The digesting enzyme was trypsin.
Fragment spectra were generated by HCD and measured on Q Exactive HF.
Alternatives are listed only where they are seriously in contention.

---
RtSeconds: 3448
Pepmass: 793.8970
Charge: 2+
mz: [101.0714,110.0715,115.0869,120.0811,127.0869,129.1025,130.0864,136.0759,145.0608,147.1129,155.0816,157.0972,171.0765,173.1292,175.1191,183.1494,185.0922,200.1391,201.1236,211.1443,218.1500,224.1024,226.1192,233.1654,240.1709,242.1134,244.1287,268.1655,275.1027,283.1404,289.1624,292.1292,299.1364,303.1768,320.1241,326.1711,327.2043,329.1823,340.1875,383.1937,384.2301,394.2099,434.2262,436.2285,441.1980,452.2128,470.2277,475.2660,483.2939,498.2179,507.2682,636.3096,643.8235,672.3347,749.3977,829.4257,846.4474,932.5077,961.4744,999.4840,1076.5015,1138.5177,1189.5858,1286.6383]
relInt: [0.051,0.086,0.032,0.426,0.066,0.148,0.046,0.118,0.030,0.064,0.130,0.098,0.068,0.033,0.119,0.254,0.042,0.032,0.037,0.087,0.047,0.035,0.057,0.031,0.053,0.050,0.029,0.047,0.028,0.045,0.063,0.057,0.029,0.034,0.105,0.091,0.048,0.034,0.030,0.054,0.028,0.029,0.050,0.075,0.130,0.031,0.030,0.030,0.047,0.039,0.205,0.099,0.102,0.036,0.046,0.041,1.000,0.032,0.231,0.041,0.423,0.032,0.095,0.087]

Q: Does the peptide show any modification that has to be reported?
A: Modifications to report: none.

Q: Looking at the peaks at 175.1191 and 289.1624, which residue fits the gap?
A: Difference 114.0433, in line with asparagine (N) (residue mass 114.0429).

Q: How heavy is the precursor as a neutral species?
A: Computed: 1585.779 Da. Method: (m/z − 1.00728) × 2.

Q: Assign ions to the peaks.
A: imm(F) at 120.0811, internal GP-28 at 127.0869, a2 at 129.1025, internal GS at 145.0608, internal GP at 155.0816, b2 at 157.0972, y1 at 175.1191, internal PI-28 at 183.1494, internal PI at 211.1443, internal SGP-18 at 224.1024, b3-18 at 226.1192, internal SGP at 242.1134, b3 at 244.1287, internal GPI at 268.1655, b4-18 at 283.1404, y2 at 289.1624, internal GSGP at 299.1364, internal PID at 326.1711, internal PLE at 340.1875, internal GPID at 383.1937, y3 at 436.2285, internal PIDD at 441.1980, y4 at 507.2682, y5 at 636.3096, y11^2 at 643.8235, y12^2 at 672.3347, y6 at 749.3977, y7-17 at 829.4257, y7 at 846.4474, y8 at 961.4744, y9 at 1076.5015, y10 at 1189.5858, y11 at 1286.6383

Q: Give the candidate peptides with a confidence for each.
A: VGSGPIDDPLEAFNR - 99%